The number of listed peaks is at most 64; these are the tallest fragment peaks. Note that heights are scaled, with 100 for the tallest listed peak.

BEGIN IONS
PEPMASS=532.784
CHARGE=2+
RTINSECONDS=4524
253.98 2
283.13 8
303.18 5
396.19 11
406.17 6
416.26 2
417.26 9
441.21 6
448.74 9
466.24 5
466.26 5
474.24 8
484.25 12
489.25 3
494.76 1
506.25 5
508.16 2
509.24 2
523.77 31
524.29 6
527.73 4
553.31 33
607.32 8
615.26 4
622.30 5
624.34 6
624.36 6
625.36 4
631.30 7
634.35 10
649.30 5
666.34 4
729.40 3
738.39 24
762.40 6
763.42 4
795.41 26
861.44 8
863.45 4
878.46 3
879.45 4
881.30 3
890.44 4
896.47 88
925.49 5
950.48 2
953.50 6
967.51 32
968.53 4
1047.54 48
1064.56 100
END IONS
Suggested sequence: PATGNAHLQR
P(correct): 99%
Share of listed intensity explained: 68%
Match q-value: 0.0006
Observed mass: 1063.553 Da
Termini: one end was not made by the enzyme
Order not shown by the fragments: none
Peaks accounted for:
m/z 303.18: y2
m/z 416.26: y3
m/z 441.21: b5
m/z 448.74: y8(2+)
m/z 484.25: y9(2+)
m/z 523.77: precursor-H2O(2+)
m/z 553.31: y4
m/z 607.32: y5-NH3
m/z 624.36: y5
m/z 631.30: b7-H2O
m/z 649.30: b7
m/z 738.39: y6
m/z 762.40: b8
m/z 795.41: y7
m/z 878.46: y8-H2O
m/z 879.45: y8-NH3
m/z 890.44: b9
m/z 896.47: y8
m/z 950.48: y9-NH3
m/z 967.51: y9
m/z 1064.56: precursor

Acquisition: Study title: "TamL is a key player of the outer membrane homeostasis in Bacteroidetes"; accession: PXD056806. The sample under study is from Flavobacterium johnsoniae. Recorded for this sample: medium: CYE medium. Enzyme: trypsin. Instrument | timsTOF Pro.